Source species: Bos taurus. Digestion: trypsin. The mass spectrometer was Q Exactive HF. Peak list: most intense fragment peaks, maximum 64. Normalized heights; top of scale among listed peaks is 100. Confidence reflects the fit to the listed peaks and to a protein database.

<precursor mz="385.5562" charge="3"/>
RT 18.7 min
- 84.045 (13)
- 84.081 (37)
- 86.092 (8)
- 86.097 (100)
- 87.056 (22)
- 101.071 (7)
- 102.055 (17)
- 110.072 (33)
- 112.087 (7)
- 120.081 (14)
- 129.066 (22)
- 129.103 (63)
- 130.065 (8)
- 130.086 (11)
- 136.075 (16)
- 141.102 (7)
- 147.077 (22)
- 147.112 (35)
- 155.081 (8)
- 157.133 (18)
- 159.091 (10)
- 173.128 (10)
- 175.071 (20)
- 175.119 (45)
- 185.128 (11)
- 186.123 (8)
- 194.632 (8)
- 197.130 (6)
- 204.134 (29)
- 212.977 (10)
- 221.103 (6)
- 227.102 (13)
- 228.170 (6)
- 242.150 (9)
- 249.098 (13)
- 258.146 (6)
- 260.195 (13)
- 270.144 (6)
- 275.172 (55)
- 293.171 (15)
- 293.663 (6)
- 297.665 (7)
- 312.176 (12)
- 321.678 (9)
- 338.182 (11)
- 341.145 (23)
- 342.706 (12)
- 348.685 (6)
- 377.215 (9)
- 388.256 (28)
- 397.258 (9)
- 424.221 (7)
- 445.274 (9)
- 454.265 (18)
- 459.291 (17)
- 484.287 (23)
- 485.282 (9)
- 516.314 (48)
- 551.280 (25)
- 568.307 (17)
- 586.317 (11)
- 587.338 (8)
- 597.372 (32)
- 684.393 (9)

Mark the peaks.
y1 at 147.112 | y2 at 204.134 | y3 at 275.172 | y4 at 388.256 | y4(2+) at 194.632 | y5 at 459.291 | y6 at 516.314 | b2 at 228.170 | b4 at 454.265 | b5 at 568.307 | b7(2+) at 348.685 | y1-H2O at 129.103 | y1-NH3 at 130.086 | y2-H2O at 186.123 | y3-NH3 at 258.146 | b5-NH3 at 551.280 | int. GAL at 242.150 | int. PEN at 341.145 | imm E-H2O at 84.045 | imm K-NH3 at 84.081 | imm L/I at 86.097 | imm N at 87.056 | imm E at 102.055

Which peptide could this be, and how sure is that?
KVPENAGALAGK [almost certain]